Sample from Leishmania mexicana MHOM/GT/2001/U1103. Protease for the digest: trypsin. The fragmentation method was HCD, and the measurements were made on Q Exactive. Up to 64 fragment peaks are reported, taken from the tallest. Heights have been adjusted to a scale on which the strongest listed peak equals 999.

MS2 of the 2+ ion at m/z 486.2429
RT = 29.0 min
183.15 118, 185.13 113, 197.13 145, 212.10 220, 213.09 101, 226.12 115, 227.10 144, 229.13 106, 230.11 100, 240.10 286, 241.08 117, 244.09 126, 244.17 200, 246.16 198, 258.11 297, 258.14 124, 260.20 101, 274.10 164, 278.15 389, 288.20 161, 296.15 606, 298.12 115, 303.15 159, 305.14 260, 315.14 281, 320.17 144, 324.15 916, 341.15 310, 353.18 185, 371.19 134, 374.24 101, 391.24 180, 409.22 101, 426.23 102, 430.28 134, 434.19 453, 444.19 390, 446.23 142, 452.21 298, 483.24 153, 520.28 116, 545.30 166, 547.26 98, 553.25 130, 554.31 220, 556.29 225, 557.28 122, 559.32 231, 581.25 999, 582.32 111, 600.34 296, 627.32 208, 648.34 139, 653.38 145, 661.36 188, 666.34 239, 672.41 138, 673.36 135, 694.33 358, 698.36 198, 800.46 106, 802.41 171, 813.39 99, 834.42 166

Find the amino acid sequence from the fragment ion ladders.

Taking the precursor at m/z 486.2429 with its charge of 2+, we get a neutral mass of 970.471 Da.

y series | from C-terminus | start H2O + H+ (19.018):
y2 278.15: +259.13 = a mass that would fit K + M
y3 391.24: +113.09 = L/I
y4 520.28: +129.04 = E
y5 648.34: +128.06 = Q
y6 834.42: +186.08 = W
End of the y ladder to MH+: 137.06 = H

The b-ion series, read from the N-terminus, with a start of 1.007 (one proton):
b2 324.15: +323.14 = a mass that would fit H + W
b3 452.21: +128.06 = Q
b4 581.25: +129.04 = E
b5 694.33: +113.08 = L/I
Mass difference, last b ion to MH+ minus H2O: 259.14 = a mass that would fit K + M

What the steps support is HWQEL[gap 259.13]; they leave the rest open. L is written for L/I.

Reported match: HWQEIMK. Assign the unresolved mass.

Gap 259.13 -> MK (259.135)
Peptide mass: 970.469 Da (calculated).

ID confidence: very strong
Assignments:
m/z 278.15: y2+
m/z 296.15: a2+
m/z 324.15: b2+
m/z 353.18: internal-QEI-H2O
m/z 371.19: internal-QEI
m/z 391.24: y3+
m/z 434.19: b3-H2O+
m/z 444.19: internal-WQE
m/z 452.21: b3+
m/z 520.28: y4+
m/z 553.25: a4+
m/z 581.25: b4+
m/z 648.34: y5+
m/z 666.34: a5+
m/z 694.33: b5+
m/z 834.42: y6+